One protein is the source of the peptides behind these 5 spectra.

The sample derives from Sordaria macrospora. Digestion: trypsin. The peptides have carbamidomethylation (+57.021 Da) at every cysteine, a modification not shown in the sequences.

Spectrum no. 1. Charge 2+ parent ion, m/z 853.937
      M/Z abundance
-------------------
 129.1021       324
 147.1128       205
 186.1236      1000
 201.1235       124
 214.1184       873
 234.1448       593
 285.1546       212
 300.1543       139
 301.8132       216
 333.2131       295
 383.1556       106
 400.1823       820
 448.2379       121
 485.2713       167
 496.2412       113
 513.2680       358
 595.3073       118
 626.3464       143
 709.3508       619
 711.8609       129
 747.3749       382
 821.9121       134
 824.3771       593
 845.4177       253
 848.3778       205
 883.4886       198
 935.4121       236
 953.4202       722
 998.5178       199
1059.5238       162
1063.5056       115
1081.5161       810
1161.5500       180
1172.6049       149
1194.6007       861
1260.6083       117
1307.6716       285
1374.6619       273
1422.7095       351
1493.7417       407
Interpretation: NVADILKEN(deam)NFDVSK
Match confidence: confident, 99%
Explained peaks:
ion	m/z
a(2)	186.1236
b(2)	214.1184
y(10)	1194.6007
b(4)	400.1823
y(9)	1081.5161
y(8)	953.4202
y(6)	709.3508
y(2)	234.1448
y(7)	824.3771
y(13)	1493.7417
y(13)++	747.3749
b(5)	513.2680
y(12)	1422.7095
y(1)-H2O	129.1021
y(3)	333.2131
y(11)	1307.6716
b(12)	1374.6619
p-NH3++	845.4177
y(8)-H2O	935.4121
b(3)	285.1546
y(1)	147.1128
b(9)	998.5178
b(8)	883.4886
a(5)	485.2713
b(6)	626.3464
ADI internal	300.1543
y(12)++	711.8609
y(4)	448.2379
y(5)	595.3073
y(9)-H2O	1063.5056
b(5)-NH3	496.2412
b(4)-NH3	383.1556

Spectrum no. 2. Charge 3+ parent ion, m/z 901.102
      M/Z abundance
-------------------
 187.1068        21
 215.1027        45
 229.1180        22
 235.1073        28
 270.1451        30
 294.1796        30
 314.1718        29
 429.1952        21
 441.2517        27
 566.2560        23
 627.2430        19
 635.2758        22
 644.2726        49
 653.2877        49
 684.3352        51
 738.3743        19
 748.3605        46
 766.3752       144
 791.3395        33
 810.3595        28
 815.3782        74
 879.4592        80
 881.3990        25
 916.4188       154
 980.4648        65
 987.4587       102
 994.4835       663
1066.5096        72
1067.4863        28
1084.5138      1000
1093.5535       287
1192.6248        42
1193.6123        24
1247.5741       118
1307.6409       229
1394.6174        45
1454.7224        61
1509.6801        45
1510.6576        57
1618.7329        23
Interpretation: IAHDESLLDVVDFYPATMNEFFK
Match confidence: confident, 99%
Explained peaks:
ion	m/z
y(9)	1084.5138
b(9)	994.4835
b(10)	1093.5535
b(12)	1307.6409
y(7)	916.4188
b(7)	766.3752
y(10)	1247.5741
y(8)	987.4587
b(8)	879.4592
y(6)	815.3782
b(19)++	1066.5096
b(13)	1454.7224
y(5)	684.3352
PATMNE internal	644.2726
b(6)	653.2877
b(7)-H2O	748.3605
y(12)	1509.6801
DV internal	215.1027
b(11)	1192.6248
y(2)	294.1796
PAT internal	270.1451
DVV internal	314.1718
y(9)-NH3	1067.4863
y(3)	441.2517
b(5)	566.2560
LD internal	229.1180
b(6)-H2O	635.2758
DVVD internal	429.1952
DV-CO internal	187.1068
a(7)	738.3743

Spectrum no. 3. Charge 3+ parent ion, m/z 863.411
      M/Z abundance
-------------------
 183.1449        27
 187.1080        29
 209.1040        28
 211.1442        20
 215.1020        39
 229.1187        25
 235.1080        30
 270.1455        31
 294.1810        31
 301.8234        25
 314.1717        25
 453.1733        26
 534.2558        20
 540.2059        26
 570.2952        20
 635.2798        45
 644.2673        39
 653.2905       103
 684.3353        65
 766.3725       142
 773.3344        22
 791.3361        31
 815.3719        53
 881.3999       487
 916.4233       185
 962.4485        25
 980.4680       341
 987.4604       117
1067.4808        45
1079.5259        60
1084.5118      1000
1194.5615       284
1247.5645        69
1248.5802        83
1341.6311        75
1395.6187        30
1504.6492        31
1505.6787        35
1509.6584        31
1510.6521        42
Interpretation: AHDESLLDVVDFYPATMNEFFK
Match confidence: probable, 90%
Explained peaks:
ion	m/z
y(9)	1084.5118
b(8)	881.3999
b(9)	980.4680
b(11)	1194.5615
y(7)	916.4233
b(7)	766.3725
y(8)	987.4604
b(6)	653.2905
b(12)	1341.6311
y(10)	1247.5645
y(5)	684.3353
y(6)	815.3719
b(6)-H2O	635.2798
y(9)-NH3	1067.4808
y(12) 13C	1510.6521
PATMNE internal	644.2673
DV internal	215.1020
y(12)	1509.6584
y(2)	294.1810
PAT internal	270.1455
DV-CO internal	187.1080
b(2)	209.1040
b(4)	453.1733
b(5)	540.2059
DVV internal	314.1717
b(9)-H2O	962.4485
LD internal	229.1187
y(4)	570.2952

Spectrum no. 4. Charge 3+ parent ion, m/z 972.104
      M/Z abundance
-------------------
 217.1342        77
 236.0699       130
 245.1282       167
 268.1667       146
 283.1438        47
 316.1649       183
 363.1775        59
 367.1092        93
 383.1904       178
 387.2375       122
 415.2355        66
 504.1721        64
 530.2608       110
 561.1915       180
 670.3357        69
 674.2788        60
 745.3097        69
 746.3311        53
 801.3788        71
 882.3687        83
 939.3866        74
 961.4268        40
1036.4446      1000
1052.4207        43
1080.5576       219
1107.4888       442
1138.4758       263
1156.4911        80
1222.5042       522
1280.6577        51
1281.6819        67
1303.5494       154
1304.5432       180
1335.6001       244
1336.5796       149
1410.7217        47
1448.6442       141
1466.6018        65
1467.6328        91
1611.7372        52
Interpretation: FPAVDYFGDGSFYLLDAPGHAIGHMCG
Match confidence: confident, 99%
Explained peaks:
ion	m/z
y(10)	1036.4446
y(12)	1222.5042
y(11)	1107.4888
b(11)-H2O	1138.4758
y(13)	1335.6001
b(3)	316.1649
y(5)	561.1915
b(12) 13C	1304.5432
PAVD internal	383.1904
b(2)	245.1282
b(12)	1303.5494
PAV internal	268.1667
y(2)	236.0699
a(4)	387.2375
b(5)	530.2608
y(3)	367.1092
y(8)	882.3687
b(11)	1156.4911
a(2)	217.1342
y(9)	939.3866
y(7)	745.3097
b(4)	415.2355
y(4)	504.1721
y(6)	674.2788
APGH internal	363.1775
y(15)	1611.7372

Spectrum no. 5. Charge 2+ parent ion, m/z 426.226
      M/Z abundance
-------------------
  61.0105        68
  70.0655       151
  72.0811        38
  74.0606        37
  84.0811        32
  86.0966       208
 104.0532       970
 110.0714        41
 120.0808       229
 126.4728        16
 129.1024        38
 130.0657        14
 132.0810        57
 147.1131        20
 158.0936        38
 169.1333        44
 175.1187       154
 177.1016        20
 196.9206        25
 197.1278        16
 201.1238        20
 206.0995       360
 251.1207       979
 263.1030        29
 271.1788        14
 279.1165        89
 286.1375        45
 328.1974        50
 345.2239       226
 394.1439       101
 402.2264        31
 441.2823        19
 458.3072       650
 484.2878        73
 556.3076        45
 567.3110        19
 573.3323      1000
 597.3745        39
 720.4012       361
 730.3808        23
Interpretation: MFDLGLR
Match confidence: confident, 99%
Explained peaks:
ion	m/z
y(5)	573.3323
a(2)	251.1207
imm M	104.0532
y(4)	458.3072
y(6)	720.4012
imm F	120.0808
y(3)	345.2239
imm L/I	86.0966
y(1)	175.1187
b(3)	394.1439
b(2)	279.1165
y(3)-NH3	328.1974
y(5)-NH3	556.3076
DLG internal	286.1375
y(1)-NH3	158.0936
FD internal	263.1030
y(4)-NH3	441.2823
y(2)-NH3	271.1788

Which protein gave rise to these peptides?
Metallo-beta-lactamase domain-containing protein (SMACR_07719, A0A8S8ZB48).

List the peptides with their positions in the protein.
MFDLGLR (65-71), NVADILKENNFDVSK (97-111), FPAVDYFGDGSFYLLDAPGHAIGHMCG (192-218), IAHDESLLDVVDFYPATMNEFFK (330-352), AHDESLLDVVDFYPATMNEFFK (331-352).

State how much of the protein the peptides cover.
A total of 72 of 399 residues (18%).